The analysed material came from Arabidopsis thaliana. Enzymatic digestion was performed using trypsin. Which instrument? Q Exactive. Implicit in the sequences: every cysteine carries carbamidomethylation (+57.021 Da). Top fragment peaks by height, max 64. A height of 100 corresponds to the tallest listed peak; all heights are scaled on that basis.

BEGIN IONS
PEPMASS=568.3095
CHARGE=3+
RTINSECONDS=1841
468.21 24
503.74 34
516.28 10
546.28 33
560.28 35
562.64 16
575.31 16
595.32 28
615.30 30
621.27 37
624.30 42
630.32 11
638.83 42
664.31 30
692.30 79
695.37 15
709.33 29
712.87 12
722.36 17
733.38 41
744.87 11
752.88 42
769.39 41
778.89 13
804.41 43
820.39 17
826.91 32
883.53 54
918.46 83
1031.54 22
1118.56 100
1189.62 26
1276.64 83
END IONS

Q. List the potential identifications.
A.
#1 DRDFSAKDALQPVLK (almost certain)

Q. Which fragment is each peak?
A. {"y8": 883.53, "b5": 621.27, "b6": 692.30, "b7": 820.39, "b8^2": 468.21, "b9^2": 503.74, "b10^2": 560.28, "b11^2": 624.30, "b13^2": 722.36, "b11-18^2": 615.30, "b12-17^2": 664.31, "p-17^3": 562.64}

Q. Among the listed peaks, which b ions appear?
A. b5, b6, b7, b8, b9, b10, b11 and b13.

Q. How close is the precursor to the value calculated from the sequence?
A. The theoretical m/z is 568.3089, which gives an error of +1.0 ppm.